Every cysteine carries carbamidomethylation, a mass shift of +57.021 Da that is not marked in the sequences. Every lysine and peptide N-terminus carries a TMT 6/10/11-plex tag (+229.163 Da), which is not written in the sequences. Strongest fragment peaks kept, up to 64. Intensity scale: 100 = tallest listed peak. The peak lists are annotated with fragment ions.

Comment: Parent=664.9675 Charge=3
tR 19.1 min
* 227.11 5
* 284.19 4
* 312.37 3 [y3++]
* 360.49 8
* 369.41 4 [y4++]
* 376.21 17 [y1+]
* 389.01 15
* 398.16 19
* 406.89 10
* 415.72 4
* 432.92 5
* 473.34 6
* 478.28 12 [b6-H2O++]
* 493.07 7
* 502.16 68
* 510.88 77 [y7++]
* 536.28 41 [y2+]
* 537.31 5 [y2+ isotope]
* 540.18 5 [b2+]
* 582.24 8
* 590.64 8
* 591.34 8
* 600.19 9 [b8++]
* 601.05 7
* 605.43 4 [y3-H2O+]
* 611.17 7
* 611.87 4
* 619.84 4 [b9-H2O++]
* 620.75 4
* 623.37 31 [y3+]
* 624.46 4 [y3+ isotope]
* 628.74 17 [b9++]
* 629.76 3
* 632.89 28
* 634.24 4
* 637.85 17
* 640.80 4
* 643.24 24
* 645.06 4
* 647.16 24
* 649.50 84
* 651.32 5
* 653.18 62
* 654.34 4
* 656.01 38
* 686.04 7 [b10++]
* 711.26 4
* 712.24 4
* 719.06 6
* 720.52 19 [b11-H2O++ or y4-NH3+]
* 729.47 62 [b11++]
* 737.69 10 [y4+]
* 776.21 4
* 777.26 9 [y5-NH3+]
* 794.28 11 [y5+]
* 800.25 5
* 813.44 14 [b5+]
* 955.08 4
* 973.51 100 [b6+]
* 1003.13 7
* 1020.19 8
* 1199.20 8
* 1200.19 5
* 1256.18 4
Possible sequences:
- YM(ox)N(deam)GTCPEGNSCK (85%)
Modifications: oxidation on M2 and deamidation on N3; Chemical formula: C75[13C]8H131N19[15N]2O29S3; Calculated monoisotopic mass: 1991.8793 Da; Mass error: +0.7 ppm; Explained intensity: 46%; Bond coverage: 8 of 12; Protein match: Zinc finger CCCH domain-containing protein 7A (ZC3H7A, Q8IWR0)

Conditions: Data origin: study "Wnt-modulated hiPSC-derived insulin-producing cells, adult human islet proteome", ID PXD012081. Sample origin: Homo sapiens. Recorded for this sample: run type: fraction series; material: hiPSC-derived pancreatic endocrine cells and adult pancreatic islets (mixed in TMT pool); extract: basic pH reversed-phase peptide fraction. Peptides were produced with trypsin as the protease. MS instrument: Orbitrap Fusion | fragmentation: CID. Fragments were measured at unit resolution, so match them within 0.5 m/z.